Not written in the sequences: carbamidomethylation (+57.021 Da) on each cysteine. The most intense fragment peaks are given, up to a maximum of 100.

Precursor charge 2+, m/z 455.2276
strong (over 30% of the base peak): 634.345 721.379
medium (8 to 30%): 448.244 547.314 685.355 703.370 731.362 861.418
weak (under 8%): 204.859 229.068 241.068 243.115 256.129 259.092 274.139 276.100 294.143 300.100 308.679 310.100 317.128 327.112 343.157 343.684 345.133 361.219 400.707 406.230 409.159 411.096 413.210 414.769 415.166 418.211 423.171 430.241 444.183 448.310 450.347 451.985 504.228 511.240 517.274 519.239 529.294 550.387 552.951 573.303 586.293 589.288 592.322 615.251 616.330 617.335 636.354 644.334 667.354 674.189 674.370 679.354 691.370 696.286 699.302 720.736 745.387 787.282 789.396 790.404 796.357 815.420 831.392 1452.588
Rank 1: GMSSVSSVR
Est. probability: 99%
PTMs: none
Elemental formula: C35H64N12O14S
Backbone bonds with an ion: 5 of 8
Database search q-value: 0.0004
Observed mass: 908.441 Da
Residues whose order the peaks leave open: G1-M2, S7-R9
Explained peaks: y7 (721.379); y6 (634.345); y5 (547.314); y4 (448.244); y7-H2O (703.370); y3 (361.219); SSV-H2O internal (256.129); b5-H2O (444.183); SSV internal (274.139); y6-H2O^2+ (308.679); y6-H2O (616.330); b3 (276.100); y4-H2O (430.241)

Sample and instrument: The proteins had been digested by trypsin. Acquisition was done on timsTOF Pro.